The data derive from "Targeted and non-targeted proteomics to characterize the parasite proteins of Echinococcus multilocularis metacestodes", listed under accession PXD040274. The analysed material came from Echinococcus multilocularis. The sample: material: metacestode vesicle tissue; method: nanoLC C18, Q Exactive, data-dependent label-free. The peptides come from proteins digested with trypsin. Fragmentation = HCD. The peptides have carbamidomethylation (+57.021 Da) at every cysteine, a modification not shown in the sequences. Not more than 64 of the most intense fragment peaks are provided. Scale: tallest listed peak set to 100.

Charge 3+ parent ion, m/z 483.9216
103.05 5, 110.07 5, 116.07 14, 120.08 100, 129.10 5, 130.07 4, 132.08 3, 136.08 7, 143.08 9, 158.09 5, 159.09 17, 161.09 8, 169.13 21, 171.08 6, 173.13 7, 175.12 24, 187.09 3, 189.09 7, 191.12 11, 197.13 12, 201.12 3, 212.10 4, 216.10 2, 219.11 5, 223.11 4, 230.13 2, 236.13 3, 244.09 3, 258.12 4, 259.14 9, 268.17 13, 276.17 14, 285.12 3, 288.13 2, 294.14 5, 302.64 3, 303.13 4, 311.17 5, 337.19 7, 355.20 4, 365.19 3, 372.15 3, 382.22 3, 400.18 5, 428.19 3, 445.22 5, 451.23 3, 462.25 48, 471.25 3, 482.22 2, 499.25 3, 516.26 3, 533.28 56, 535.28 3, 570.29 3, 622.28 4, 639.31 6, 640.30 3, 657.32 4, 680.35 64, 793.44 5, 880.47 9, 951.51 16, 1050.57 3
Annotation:
ion	m/z
y1 +R	175.12
y2 +T	276.17
y3 +W	462.25
y4 +A	533.28
y5 +F	680.35
y6 +I	793.44
y7 +S	880.47
y8 +A	951.51
y9 +V	1050.57
b2 +ST	189.09
b3 +N	303.13
b4 +P	400.18
b5 +V	499.25
b6 +A	570.29
b7 +S	657.32
y1-NH3	158.09
y2-NH3	259.14
y3-NH3	445.22
y3-NH3++	223.11
b2-H2O	171.08
b3-H2O	285.12
b5-NH3	482.22
b7-H2O	639.31
a2	161.09
a5	471.25
internal-PV-CO	169.13
internal-SI-CO	173.13
internal-FA-CO	191.12
internal-PV	197.13
internal-SI	201.12
internal-NP	212.10
internal-TN	216.10
internal-FA	219.11
internal-AW-CO	230.13
internal-AW	258.12
internal-PVA	268.17
internal-WT	288.13
internal-NPV	311.17
internal-PVAS	355.20
Imm-F	120.08
Imm-W	159.09
Matches:
1. STNPVASIFAWTR | 99%
Modifications: none | Chemical formula: C66H100N18O19 | Theoretical neutral mass: 1448.7412 Da | Precursor error: +1.2 ppm | Explained intensity: 84% | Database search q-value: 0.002 | Measured neutral mass: 1448.743 Da